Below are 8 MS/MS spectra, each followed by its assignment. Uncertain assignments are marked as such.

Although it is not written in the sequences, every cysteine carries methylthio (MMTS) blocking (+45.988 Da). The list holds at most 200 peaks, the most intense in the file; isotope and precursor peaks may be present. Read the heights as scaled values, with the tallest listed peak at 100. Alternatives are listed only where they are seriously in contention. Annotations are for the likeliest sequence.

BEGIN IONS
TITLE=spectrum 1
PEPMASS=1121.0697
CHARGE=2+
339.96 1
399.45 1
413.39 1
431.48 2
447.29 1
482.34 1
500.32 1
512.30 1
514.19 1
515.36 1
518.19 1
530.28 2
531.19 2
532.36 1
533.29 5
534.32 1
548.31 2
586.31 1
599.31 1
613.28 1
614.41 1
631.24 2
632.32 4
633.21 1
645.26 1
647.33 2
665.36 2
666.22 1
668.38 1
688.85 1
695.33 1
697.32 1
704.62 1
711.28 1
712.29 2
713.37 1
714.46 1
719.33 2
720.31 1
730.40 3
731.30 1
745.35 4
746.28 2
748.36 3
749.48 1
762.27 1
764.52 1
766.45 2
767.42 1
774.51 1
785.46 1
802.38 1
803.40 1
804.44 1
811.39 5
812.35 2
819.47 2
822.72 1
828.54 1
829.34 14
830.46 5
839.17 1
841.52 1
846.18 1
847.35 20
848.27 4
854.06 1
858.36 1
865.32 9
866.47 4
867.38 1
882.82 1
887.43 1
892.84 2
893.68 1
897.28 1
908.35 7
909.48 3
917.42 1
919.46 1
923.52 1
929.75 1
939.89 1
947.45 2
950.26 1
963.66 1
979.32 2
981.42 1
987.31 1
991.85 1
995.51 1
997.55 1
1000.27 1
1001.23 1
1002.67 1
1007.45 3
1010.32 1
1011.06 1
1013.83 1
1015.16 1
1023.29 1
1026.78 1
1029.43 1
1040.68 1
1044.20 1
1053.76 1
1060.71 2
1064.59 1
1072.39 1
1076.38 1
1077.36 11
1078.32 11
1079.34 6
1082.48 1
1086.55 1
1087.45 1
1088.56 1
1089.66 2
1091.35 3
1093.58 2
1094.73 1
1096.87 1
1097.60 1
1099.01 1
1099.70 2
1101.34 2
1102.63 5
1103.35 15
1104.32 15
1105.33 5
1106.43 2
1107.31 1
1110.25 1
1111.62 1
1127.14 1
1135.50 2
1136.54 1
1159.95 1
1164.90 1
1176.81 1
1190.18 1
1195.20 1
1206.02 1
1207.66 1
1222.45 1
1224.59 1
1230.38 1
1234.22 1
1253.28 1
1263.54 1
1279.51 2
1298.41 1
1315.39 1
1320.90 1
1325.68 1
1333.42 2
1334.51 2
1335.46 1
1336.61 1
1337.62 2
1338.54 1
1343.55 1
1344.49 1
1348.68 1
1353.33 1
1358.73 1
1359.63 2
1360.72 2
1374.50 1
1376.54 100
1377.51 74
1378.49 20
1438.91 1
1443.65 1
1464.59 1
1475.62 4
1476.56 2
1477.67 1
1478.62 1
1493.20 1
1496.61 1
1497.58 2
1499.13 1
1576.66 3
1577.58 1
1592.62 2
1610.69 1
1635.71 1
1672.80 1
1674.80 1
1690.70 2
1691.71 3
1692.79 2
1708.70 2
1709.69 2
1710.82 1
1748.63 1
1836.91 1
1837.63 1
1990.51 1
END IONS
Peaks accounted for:
ion	m/z
y4	533.29
y5	632.32
y6	745.35
y7	908.35
y8	1007.45
y9	1135.50
y11	1279.51
y12	1376.54
y13	1475.62
y14	1576.66
b7	766.45
b8	865.32
b13	1333.42
y12-NH3	1359.63
b6-H2O	647.33
b7-H2O	748.36
b8-H2O	847.35
b16-H2O	1690.70
a11	1078.32
y4 iso1	534.32
y5 iso1	633.21
y6 iso1	746.28
b7-H2O iso1	749.48
b7 iso1	767.42
b8 iso1	866.47
y7 iso1	909.48
y9 iso1	1136.54
b13 iso1	1334.51
y12-NH3 iso1	1360.72
y12 iso1	1377.51
y13 iso1	1476.56
y14 iso1	1577.58
Candidate sequences:
* TFVTTN(+0.98)TVPGSQVYLVQETR [0.95]

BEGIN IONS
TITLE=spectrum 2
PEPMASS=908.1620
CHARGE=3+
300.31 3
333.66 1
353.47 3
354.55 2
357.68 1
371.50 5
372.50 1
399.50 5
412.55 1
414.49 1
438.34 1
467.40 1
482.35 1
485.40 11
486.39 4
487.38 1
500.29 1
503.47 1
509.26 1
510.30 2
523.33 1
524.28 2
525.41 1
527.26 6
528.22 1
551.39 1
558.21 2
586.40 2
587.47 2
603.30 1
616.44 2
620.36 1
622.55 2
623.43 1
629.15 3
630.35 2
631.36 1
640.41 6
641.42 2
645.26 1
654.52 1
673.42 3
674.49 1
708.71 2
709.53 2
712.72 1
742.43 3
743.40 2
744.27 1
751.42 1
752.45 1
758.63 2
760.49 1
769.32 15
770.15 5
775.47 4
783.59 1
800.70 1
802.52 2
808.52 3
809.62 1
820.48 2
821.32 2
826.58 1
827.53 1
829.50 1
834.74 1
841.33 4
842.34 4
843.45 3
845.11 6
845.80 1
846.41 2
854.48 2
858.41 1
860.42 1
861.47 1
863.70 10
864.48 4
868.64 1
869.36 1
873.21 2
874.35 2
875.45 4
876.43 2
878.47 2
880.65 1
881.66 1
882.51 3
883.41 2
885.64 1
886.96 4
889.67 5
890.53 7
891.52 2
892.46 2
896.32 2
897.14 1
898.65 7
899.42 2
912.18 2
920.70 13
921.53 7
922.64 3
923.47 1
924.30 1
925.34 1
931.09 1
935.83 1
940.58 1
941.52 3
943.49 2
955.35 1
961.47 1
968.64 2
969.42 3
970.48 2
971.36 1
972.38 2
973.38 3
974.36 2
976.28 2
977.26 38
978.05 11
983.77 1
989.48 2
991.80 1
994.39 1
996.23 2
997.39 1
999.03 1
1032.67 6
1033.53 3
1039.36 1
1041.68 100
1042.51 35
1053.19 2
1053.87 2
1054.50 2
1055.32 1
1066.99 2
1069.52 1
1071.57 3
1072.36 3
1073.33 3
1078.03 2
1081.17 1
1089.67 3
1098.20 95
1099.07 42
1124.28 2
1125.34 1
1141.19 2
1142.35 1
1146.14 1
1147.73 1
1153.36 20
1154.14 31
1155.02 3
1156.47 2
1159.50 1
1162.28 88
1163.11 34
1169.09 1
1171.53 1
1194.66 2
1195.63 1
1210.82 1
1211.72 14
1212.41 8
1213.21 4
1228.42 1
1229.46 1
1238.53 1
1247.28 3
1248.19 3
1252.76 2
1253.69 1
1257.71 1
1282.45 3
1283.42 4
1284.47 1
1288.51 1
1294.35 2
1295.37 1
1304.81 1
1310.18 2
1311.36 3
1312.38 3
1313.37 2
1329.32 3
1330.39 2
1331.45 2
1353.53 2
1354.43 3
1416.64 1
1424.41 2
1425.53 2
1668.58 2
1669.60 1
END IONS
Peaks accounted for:
ion	m/z
y6	616.44
y10	1071.57
y16²⁺	863.70
y17²⁺	920.70
y18²⁺	977.26
y19²⁺	1041.68
y20²⁺	1098.20
y21²⁺	1162.28
y22²⁺	1211.72
y23²⁺	1247.28
b5	527.26
b6	640.41
b7	769.32
b8	882.51
y5-H2O	485.40
y21-H2O²⁺	1153.36
y5-H2O iso1	486.39
b5 iso1	528.22
b6 iso1	641.42
b7 iso1	770.15
b8 iso1	883.41
Candidate sequences:
* LDAVQIEINPLVETDKNNVIAVDAK at M+1 [0.99]

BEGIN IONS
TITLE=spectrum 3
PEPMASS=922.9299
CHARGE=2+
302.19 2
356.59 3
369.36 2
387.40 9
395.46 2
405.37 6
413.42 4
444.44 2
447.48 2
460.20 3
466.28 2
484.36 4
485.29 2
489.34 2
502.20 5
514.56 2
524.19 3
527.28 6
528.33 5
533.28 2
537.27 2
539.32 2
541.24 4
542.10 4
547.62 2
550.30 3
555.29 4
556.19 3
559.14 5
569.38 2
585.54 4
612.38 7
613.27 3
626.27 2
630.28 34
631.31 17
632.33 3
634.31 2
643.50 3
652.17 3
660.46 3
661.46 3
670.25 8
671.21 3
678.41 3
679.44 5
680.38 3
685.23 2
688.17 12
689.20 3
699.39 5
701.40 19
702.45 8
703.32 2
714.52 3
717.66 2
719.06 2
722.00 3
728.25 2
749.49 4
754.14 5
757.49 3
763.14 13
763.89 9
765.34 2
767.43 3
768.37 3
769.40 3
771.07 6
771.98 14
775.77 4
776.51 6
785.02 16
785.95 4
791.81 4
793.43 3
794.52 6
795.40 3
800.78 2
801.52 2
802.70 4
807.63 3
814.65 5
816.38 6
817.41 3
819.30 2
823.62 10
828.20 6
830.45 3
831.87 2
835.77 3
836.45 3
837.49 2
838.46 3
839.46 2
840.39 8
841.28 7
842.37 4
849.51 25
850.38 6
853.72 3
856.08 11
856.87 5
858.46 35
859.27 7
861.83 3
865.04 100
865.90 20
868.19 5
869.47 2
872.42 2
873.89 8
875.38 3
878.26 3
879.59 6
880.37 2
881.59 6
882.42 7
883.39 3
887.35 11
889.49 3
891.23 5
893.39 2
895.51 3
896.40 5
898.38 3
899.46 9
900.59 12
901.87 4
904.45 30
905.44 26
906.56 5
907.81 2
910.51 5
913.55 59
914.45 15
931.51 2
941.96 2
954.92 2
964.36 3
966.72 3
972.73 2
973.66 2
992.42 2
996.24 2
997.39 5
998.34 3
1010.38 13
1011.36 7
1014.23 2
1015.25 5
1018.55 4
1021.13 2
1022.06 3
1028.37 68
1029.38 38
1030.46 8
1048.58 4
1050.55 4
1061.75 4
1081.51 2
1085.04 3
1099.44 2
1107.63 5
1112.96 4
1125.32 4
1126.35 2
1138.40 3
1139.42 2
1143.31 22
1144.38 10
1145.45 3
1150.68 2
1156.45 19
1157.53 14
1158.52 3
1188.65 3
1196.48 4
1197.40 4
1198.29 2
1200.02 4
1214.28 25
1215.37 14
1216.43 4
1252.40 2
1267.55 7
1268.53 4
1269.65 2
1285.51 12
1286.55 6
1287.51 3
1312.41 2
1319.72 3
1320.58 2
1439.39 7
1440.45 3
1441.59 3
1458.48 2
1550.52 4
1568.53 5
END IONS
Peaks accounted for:
ion	m/z
y5	630.28
y6	701.40
y9	1028.37
y10	1156.45
y11	1285.51
y13²⁺	771.98
y15²⁺	865.04
b5	559.14
b6	688.17
b10	1143.31
b11	1214.28
b14	1568.53
b14²⁺	785.02
b15²⁺	849.51
y9-H2O	1010.38
y11-H2O	1267.55
b5-NH3	542.10
b9-H2O	996.24
b10-H2O	1125.32
b14-H2O	1550.52
prec-H2O²⁺	913.55
y5 iso1	631.31
b6 iso1	689.20
y6 iso1	702.45
y9 iso1	1029.38
b10 iso1	1144.38
y10 iso1	1157.53
b11 iso1	1215.37
y11 iso1	1286.55
Candidate sequences:
* DGEQEEKPTEAPKEEK at M+1 [0.99]

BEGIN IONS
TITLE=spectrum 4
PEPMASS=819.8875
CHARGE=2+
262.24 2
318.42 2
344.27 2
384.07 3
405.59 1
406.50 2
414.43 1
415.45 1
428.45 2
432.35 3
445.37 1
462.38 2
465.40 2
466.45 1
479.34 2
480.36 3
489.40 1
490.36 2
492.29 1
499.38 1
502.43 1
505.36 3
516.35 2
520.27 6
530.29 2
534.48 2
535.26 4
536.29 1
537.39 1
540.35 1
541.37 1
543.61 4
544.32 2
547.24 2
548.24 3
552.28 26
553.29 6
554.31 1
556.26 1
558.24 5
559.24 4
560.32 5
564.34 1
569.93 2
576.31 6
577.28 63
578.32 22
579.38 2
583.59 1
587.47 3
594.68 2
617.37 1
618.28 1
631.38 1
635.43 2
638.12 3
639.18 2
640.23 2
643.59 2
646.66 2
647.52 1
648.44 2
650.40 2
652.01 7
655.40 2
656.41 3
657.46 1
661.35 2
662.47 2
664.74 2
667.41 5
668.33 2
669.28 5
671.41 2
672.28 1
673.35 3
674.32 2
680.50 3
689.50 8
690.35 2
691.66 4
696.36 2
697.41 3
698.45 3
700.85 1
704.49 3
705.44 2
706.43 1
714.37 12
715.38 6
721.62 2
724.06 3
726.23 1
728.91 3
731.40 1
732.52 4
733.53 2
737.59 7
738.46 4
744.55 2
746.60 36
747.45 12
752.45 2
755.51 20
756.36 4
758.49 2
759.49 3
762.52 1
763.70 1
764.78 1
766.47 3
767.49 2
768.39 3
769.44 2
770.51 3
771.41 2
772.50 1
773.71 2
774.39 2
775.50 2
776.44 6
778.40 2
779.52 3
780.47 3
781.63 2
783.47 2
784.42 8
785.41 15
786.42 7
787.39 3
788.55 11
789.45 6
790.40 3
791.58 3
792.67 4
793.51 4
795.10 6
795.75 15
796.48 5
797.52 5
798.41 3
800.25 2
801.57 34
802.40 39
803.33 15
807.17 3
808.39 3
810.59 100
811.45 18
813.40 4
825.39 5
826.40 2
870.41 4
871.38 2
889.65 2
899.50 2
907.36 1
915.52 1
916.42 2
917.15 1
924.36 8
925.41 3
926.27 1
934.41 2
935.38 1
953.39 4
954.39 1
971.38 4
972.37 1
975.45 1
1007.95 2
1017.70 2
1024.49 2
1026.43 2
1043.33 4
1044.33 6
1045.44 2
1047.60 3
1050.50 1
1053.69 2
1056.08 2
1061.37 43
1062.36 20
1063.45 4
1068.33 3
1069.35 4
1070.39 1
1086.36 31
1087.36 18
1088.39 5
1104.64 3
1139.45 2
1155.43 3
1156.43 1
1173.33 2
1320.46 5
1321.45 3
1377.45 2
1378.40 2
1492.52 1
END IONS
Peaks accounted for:
ion	m/z
y5	552.28
y6	667.41
y7	768.39
y8	825.39
y9	924.36
y10	1061.37
b5	577.28
b6	714.37
b7	813.40
b8	870.41
b9	971.38
b10	1086.36
b12	1320.46
b13	1377.45
b13²⁺	689.50
b14²⁺	746.60
b5-NH3	560.32
b6-NH3	697.41
b9-H2O	953.39
b10-NH3	1069.35
b11-H2O	1155.43
a7	785.41
prec-H2O²⁺	810.59
y5 iso1	553.29
b5 iso1	578.32
y6 iso1	668.33
b6 iso1	715.38
y8 iso1	826.40
b8 iso1	871.38
y9 iso1	925.41
b9 iso1	972.37
y10 iso1	1062.36
b10-NH3 iso1	1070.39
b10 iso1	1087.36
b12 iso1	1321.45
b13 iso1	1378.40
Candidate sequences:
* RFTGDHVGTDSFGNK at M+1 [0.99]

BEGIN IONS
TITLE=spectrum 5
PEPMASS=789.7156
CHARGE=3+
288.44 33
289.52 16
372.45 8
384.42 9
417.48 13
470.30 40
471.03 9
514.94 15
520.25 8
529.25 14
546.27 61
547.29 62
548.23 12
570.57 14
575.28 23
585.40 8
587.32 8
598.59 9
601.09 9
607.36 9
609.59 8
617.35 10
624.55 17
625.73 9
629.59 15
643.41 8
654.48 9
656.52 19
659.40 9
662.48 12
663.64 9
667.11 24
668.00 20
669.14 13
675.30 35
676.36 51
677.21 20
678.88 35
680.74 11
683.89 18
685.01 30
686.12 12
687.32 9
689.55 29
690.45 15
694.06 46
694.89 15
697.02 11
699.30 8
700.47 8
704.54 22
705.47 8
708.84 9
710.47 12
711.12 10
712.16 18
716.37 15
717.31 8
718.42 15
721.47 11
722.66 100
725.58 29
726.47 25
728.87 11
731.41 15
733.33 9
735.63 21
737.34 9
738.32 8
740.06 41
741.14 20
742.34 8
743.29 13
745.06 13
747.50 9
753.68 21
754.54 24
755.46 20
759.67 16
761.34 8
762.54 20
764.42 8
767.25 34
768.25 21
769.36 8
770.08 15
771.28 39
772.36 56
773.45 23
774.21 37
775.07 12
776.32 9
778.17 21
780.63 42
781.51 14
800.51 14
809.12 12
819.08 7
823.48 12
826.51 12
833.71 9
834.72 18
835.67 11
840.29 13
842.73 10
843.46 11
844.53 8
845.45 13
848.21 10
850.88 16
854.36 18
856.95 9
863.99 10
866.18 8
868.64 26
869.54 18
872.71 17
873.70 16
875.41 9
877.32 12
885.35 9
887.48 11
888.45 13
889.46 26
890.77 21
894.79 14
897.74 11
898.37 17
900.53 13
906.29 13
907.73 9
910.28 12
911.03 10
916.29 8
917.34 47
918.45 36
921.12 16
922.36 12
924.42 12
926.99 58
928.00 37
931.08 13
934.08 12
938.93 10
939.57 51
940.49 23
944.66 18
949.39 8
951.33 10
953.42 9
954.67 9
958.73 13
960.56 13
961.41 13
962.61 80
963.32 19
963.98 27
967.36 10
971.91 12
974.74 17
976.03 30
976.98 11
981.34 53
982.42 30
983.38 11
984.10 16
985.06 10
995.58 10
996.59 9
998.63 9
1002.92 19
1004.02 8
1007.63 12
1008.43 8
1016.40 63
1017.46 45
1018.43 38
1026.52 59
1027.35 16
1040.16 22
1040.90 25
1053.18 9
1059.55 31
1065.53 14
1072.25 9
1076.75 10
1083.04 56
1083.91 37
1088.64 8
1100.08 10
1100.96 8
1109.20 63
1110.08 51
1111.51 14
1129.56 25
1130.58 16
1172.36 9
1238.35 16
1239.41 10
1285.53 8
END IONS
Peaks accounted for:
ion	m/z
y4	546.27
y5	675.30
y7	917.34
y8	1016.40
y9	1129.56
y11²⁺	694.06
y15²⁺	926.99
y16²⁺	962.61
y17²⁺	1026.52
y18²⁺	1083.04
y18³⁺	722.66
b7	767.25
b8	866.18
b9	981.34
b11	1238.35
b12²⁺	676.36
b17²⁺	976.03
b9-H2O	963.32
b7 iso1	768.25
b9 iso1	982.42
y8 iso1	1017.46
y9 iso1	1130.58
b11 iso1	1239.41
Candidate sequences:
* AMLQADDVDEKIVELEEELR with a sodium ion in place of a proton (+21.982 Da); the site is not settled [0.90]

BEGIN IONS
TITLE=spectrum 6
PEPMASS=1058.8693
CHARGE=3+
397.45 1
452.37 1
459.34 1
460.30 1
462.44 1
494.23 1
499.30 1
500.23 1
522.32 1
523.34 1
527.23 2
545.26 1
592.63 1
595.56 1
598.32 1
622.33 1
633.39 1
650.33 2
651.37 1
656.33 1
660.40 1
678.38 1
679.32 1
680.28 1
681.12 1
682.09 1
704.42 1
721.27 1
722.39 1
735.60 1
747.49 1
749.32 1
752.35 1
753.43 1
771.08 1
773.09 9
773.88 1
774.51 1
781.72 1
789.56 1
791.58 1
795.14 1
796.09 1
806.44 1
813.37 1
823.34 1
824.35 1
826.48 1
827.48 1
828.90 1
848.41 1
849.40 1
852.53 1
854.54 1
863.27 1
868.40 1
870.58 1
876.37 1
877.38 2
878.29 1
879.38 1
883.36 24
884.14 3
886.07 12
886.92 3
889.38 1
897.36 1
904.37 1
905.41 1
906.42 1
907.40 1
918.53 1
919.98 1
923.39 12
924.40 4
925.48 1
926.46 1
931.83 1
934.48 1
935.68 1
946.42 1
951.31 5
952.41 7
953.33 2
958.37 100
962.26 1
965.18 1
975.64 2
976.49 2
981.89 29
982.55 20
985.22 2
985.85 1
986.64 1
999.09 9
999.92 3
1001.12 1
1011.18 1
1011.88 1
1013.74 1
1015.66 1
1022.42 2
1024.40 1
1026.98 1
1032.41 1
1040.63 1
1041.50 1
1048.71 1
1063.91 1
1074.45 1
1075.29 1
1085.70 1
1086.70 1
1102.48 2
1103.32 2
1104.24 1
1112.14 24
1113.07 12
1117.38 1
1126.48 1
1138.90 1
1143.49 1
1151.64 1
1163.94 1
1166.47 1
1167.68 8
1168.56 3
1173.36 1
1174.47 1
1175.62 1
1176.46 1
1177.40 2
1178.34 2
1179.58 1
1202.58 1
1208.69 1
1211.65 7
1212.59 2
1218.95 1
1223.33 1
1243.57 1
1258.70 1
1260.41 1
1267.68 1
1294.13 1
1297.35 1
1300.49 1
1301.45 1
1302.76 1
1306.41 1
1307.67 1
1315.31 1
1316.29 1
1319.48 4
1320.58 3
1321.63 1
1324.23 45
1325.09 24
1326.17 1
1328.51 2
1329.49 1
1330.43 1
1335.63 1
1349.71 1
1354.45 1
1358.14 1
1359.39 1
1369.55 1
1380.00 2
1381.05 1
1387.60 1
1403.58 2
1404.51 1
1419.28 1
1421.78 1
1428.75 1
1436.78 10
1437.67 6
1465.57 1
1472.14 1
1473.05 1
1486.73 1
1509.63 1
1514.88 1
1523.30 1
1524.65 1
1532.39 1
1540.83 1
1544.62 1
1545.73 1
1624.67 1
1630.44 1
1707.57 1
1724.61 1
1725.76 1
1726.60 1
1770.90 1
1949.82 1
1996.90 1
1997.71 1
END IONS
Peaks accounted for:
ion	m/z
y10	923.39
y14	1319.48
y16²⁺	773.09
y18²⁺	886.07
y20²⁺	999.09
y22²⁺	1112.14
y24²⁺	1211.65
y26²⁺	1324.23
y26³⁺	883.36
y28²⁺	1436.78
y28³⁺	958.37
y29³⁺	981.89
b5	527.23
b9	951.31
b11	1177.40
b13	1403.58
y10 iso1	924.40
b11 iso1	1178.34
y14 iso1	1320.58
b13 iso1	1404.51
Candidate sequences:
* MVAPQPQAQPEPEPEPKPAEVPPAAQPASGK at M+1 [0.90]

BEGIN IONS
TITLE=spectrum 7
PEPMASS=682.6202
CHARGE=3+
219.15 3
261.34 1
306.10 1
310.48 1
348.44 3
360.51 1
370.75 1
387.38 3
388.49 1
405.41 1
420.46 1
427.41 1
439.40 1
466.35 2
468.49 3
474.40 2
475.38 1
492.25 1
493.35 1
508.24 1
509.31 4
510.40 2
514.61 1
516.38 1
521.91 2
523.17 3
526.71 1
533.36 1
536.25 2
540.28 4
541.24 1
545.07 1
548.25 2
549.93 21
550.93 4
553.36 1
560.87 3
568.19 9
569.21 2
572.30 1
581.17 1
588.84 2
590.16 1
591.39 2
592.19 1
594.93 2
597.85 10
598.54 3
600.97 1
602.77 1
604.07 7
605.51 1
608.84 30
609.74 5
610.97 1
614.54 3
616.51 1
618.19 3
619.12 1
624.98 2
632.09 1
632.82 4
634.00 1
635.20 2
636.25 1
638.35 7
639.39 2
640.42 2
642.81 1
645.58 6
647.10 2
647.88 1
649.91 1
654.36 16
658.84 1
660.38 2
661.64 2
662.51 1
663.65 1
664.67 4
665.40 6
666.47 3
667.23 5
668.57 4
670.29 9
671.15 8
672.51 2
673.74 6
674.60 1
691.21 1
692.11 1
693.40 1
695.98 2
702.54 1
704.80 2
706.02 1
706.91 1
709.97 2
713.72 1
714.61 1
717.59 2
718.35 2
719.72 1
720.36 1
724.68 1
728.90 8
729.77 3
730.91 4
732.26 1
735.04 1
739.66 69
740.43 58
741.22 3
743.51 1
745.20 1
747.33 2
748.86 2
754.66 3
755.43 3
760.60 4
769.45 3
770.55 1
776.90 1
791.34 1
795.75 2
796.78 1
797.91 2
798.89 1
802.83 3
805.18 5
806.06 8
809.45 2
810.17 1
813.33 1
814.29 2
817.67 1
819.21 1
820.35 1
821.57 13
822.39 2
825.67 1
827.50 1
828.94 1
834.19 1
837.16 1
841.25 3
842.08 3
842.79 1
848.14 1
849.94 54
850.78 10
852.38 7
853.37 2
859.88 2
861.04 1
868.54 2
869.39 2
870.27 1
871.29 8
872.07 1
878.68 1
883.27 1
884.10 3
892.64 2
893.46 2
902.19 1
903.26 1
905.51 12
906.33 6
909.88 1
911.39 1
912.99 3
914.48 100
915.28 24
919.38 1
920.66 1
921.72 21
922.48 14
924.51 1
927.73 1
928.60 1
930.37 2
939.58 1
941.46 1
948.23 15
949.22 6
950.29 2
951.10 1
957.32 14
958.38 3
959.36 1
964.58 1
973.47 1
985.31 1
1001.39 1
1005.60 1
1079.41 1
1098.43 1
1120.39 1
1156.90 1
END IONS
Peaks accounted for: no ion series assigned
Candidate sequences: no reliable match

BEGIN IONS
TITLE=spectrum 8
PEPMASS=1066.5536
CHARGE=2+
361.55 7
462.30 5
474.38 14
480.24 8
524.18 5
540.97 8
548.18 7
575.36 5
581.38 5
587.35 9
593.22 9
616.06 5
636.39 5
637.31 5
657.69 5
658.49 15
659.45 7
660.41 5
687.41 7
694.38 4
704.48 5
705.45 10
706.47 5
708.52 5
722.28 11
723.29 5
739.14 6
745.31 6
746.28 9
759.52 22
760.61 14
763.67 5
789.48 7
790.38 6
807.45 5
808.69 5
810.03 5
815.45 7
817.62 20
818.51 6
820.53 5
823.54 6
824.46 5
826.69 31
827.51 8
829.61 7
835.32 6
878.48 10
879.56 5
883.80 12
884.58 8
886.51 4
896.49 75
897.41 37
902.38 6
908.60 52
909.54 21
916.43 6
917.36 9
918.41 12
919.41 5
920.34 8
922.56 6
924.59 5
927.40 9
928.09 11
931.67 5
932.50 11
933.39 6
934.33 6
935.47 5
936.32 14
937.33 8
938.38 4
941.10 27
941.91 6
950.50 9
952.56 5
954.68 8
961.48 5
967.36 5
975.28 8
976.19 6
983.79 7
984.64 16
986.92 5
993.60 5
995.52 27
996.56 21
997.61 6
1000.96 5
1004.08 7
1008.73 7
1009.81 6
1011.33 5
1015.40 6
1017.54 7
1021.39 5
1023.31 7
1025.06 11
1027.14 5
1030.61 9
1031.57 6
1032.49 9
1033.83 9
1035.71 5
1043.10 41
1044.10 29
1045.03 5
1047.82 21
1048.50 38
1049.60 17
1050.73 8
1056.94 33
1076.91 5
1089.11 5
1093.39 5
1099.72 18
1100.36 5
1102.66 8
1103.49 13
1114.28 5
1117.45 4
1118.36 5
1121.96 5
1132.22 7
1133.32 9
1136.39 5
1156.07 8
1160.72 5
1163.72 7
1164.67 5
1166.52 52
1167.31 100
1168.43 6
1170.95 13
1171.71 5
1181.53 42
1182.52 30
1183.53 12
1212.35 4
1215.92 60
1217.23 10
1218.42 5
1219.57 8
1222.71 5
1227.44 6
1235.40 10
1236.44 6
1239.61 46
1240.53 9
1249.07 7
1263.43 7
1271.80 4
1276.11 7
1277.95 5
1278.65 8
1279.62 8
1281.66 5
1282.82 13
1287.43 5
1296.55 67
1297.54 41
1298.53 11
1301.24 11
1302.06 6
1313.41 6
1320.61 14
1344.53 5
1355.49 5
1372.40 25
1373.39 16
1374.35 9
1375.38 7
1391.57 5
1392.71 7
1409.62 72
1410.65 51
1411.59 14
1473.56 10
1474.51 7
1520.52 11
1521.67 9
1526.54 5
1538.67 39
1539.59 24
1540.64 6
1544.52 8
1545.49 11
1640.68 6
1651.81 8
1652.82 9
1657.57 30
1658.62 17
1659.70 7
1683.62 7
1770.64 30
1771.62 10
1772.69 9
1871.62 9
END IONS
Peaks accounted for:
ion	m/z
y5	587.35
y8	896.49
y9	995.52
y11	1181.53
y12	1296.55
y13	1409.62
y13²⁺	705.45
y14	1538.67
y15	1651.81
y15²⁺	826.69
y16²⁺	883.80
y17²⁺	941.10
b5	593.22
b6	722.28
b7	835.32
b10	1136.39
b11	1235.40
b12	1372.40
b13	1473.56
b14	1544.52
b15	1657.57
b16	1770.64
b17	1871.62
b17²⁺	936.32
y8-H2O	878.48
b10-H2O	1118.36
b12-NH3	1355.49
b14-H2O	1526.54
b15-NH3	1640.68
prec-H2O²⁺	1056.94
b6 iso1	723.29
y8-H2O iso1	879.56
y8 iso1	897.41
y9 iso1	996.56
y11 iso1	1182.52
b11 iso1	1236.44
y12 iso1	1297.54
b12 iso1	1373.39
y13 iso1	1410.65
b13 iso1	1474.51
y14 iso1	1539.59
y15 iso1	1652.82
b15 iso1	1658.62
b16 iso1	1771.62
Candidate sequences:
* YSNDLELDDAVHTAILTLK at M+1 [0.99]

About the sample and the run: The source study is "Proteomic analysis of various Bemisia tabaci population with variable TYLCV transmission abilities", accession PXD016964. Taxonomy: Bemisia tabaci. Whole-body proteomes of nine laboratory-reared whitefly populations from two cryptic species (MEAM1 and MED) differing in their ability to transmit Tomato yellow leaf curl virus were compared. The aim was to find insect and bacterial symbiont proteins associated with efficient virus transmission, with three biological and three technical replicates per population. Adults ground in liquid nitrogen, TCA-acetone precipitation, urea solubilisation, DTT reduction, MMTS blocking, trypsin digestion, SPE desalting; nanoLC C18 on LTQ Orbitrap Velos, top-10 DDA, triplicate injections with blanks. The sample: material: whole adult insects; medium: cotton seedlings. Digestion protease: trypsin. Measured on LTQ Orbitrap Velos. Low-resolution MS/MS; allow 0.5 m/z on fragment masses.